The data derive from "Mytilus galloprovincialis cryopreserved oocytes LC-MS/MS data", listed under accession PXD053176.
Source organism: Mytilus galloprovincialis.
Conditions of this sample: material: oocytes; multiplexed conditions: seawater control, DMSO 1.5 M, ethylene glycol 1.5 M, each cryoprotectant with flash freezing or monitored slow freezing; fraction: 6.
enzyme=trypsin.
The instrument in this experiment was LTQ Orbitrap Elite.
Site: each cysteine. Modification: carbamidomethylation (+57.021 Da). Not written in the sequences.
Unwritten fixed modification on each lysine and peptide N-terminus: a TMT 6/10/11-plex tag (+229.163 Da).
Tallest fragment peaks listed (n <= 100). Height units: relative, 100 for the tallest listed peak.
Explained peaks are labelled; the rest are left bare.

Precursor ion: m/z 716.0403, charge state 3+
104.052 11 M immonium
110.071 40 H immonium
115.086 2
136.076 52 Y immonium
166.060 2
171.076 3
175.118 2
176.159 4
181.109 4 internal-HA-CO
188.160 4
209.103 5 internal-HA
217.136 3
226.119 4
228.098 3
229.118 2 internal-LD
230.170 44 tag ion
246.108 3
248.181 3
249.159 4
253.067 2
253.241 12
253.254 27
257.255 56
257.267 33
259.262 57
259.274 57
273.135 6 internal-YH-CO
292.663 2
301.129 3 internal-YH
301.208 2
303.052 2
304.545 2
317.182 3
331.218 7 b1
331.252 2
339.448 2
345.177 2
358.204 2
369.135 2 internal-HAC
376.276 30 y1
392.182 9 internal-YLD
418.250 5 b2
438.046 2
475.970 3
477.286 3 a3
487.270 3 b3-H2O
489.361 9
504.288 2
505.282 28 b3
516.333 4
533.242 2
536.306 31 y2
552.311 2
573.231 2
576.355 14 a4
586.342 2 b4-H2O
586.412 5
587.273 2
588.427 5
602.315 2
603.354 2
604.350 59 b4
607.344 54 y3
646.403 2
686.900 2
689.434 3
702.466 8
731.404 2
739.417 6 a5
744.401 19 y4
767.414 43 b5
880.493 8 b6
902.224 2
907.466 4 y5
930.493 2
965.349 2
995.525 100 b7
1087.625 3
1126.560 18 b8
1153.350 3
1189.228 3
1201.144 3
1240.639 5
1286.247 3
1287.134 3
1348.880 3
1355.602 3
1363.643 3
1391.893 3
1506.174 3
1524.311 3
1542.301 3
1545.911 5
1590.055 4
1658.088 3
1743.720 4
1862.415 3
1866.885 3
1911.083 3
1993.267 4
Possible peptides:
* TSSVYLDMIYHACK, 99%
Mods: only the fixed ones
Molecular formula: C90[13C]8H154N20[15N]2O27S2
Intensity explained: 58%
Cleavages seen: 13 of 13
From protein: Methyltransferase domain-containing protein (MGAL_10B004821, A0A8B6HQ55)
Location: 139-152
Species: Mytilus galloprovincialis
Order not fixed by the main ion series: none